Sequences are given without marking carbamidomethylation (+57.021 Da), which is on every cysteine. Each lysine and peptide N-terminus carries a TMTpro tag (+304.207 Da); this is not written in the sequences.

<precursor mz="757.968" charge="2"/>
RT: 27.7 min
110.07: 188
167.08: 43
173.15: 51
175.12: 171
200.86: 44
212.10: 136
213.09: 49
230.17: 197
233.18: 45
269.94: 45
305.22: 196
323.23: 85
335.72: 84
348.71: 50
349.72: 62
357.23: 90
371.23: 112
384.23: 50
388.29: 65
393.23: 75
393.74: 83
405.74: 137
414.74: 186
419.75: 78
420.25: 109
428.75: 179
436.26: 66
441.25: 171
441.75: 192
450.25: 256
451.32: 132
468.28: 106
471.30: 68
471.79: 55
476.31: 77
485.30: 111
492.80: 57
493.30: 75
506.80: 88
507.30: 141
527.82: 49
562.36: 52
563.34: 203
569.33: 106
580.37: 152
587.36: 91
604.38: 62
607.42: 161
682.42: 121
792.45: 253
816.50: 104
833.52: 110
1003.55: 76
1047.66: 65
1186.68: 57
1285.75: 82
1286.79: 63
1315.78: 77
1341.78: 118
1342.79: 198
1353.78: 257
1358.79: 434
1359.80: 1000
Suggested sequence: YTLPEKR
Est. probability: 0.90
PTMs: only the fixed ones | Elemental formula: C57[13C]14H117N13[15N]4O18 | Explained intensity: 14% | Bond coverage: 5 of 6 | Order not fixed by the main ion series: P4-E5
Identified fragments:
110.07: 188 = unknown
167.08: 43 = unknown
173.15: 51 = unknown
175.12: 171 = y1
200.86: 44 = unknown
212.10: 136 = unknown
213.09: 49 = unknown
230.17: 197 = unknown
233.18: 45 = unknown
269.94: 45 = unknown
305.22: 196 = tag ion
323.23: 85 = unknown
335.72: 84 = unknown
348.71: 50 = unknown
349.72: 62 = unknown
357.23: 90 = unknown
371.23: 112 = unknown
384.23: 50 = unknown
388.29: 65 = unknown
393.23: 75 = unknown
393.74: 83 = unknown
405.74: 137 = unknown
414.74: 186 = unknown
419.75: 78 = unknown
420.25: 109 = unknown
428.75: 179 = unknown
436.26: 66 = unknown
441.25: 171 = unknown
441.75: 192 = unknown
450.25: 256 = unknown
451.32: 132 = unknown
468.28: 106 = b1
471.30: 68 = unknown
471.79: 55 = unknown
476.31: 77 = unknown
485.30: 111 = unknown
492.80: 57 = unknown
493.30: 75 = unknown
506.80: 88 = unknown
507.30: 141 = unknown
527.82: 49 = unknown
562.36: 52 = unknown
563.34: 203 = unknown
569.33: 106 = b2
580.37: 152 = unknown
587.36: 91 = unknown
604.38: 62 = unknown
607.42: 161 = y2
682.42: 121 = b3
792.45: 253 = unknown
816.50: 104 = y4-NH3
833.52: 110 = y4
1003.55: 76 = unknown
1047.66: 65 = y6
1186.68: 57 = unknown
1285.75: 82 = unknown
1286.79: 63 = unknown
1315.78: 77 = unknown
1341.78: 118 = unknown
1342.79: 198 = unknown
1353.78: 257 = unknown
1358.79: 434 = unknown
1359.80: 1000 = unknown

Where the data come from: Sample source (organism): Mus musculus. Sample details: material: medial prefrontal cortex. Proteins were cut into peptides with trypsin. Instrument | Orbitrap Fusion Lumos.